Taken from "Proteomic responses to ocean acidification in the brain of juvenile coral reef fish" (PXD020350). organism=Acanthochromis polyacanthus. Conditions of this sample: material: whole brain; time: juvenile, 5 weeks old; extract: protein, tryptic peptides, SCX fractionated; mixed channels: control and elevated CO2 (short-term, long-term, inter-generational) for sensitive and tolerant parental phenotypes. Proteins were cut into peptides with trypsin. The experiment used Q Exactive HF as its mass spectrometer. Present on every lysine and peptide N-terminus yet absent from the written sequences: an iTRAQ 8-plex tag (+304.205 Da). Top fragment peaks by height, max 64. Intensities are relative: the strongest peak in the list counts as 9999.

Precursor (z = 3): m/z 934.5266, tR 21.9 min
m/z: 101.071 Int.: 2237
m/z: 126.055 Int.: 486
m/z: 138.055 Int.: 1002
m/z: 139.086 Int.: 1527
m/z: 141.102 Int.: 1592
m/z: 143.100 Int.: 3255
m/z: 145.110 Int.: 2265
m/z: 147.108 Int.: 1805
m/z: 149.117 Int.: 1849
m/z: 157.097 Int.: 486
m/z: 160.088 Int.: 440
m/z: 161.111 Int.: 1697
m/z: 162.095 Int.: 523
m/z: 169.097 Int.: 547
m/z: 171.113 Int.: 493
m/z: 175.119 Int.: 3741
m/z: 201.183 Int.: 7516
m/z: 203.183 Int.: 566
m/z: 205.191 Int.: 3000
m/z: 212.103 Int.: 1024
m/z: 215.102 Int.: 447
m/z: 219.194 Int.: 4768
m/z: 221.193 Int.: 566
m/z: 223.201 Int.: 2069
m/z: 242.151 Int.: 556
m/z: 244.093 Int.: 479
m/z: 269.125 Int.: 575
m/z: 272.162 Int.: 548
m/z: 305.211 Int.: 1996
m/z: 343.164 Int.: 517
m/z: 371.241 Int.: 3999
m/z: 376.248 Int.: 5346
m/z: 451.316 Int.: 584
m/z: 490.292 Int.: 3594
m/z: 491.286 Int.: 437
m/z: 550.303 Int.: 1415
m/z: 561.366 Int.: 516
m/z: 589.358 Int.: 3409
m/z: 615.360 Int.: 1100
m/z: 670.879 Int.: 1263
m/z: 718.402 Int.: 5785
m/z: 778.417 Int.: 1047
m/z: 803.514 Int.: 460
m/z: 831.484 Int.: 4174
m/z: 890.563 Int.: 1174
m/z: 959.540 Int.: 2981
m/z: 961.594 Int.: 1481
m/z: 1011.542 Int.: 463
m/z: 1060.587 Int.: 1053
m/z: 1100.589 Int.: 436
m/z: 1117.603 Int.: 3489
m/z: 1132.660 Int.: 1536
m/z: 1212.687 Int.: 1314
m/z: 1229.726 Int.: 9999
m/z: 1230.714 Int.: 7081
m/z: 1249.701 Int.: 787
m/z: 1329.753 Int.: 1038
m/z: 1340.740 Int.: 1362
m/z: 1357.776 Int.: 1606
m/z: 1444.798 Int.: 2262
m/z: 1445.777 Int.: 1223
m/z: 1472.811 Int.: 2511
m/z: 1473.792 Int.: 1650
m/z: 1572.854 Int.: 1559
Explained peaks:
175.119 y1 +R
371.241 y3 +PV
890.563 y5 +SK
961.594 y6 +A
1132.660 y8 +GN
1229.726 y9 +P
615.360 y9(2+)
1357.776 y10 +Q
1472.811 y11 +D
376.248 b1 +A
490.292 b2 +N
589.358 b3 +V
718.402 b4 +E
831.484 b5 +L
959.540 b6 +Q
1060.587 b7 +T
1117.603 b8 +G
1230.714 b9 +L
1329.753 b10 +V
1444.798 b11 +D
1572.854 b12 +Q
1340.740 y10-NH3
670.879 y10-NH3(2+)
1100.589 b8-NH3
1212.687 b9-H2O
561.366 a3
171.113 internal GL
215.102 internal VD
242.151 internal LQ
244.093 internal DQ
269.125 internal PGN
272.162 internal TGL
101.071 immonium Q
305.211 tag ion
Suggested sequence: ANVELQTGLVDQPGNASKPVR
Match probability: 0.99
Other possibilities: none in contention
Mods: only the fixed ones | Elemental formula: C107[13C]14H205N35[15N]2O38 | Precursor mass error: -2.7 ppm | Share of listed intensity explained: 64% | Taxon: Acanthochromis polyacanthus